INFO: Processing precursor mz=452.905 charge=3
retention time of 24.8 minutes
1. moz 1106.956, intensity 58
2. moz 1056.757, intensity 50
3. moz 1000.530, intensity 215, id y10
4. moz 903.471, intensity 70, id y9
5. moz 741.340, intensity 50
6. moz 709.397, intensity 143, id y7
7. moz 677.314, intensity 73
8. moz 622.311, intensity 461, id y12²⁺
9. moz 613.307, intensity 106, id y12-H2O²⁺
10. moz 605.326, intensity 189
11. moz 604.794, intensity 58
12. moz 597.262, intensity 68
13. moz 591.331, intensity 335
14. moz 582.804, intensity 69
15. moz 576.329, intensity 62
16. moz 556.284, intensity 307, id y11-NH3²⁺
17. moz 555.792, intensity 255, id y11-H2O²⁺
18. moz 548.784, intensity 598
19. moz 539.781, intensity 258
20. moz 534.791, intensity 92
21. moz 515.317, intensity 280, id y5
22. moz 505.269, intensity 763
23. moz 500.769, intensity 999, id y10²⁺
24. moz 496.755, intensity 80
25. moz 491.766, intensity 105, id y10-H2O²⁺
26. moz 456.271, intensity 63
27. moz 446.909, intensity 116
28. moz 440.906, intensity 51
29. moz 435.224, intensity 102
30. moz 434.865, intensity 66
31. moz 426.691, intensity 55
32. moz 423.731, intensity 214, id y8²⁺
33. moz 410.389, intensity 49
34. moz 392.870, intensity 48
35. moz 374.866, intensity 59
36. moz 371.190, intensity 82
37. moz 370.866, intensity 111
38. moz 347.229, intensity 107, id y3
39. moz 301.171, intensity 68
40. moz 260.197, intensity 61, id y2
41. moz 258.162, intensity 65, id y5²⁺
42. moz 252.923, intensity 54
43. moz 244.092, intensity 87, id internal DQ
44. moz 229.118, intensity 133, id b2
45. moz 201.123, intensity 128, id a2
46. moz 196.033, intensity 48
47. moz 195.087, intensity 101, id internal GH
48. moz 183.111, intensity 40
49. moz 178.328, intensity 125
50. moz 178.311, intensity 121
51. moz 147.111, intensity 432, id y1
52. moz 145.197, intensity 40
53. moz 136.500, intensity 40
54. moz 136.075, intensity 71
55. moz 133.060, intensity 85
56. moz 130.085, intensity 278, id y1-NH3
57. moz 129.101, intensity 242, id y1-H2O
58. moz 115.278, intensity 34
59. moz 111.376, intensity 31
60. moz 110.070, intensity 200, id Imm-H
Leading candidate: IDQPGHGHPASLK [near certain]
Elemental formula: C59H93N19O18
Bonds covered: 10 of 12
Observed mass: 1355.693 Da
Order not fixed by the main ion series: G7-H8, P9-A10

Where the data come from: Species listed for the study: Yarrowia lipolytica and Rhodotorula toruloides. Experimental condition: strain: IFO0880; material: cells; method: label-free data-dependent acquisition, Orbitrap Fusion Lumos. The enzyme used for digestion was trypsin. Ion dissociation was performed by HCD.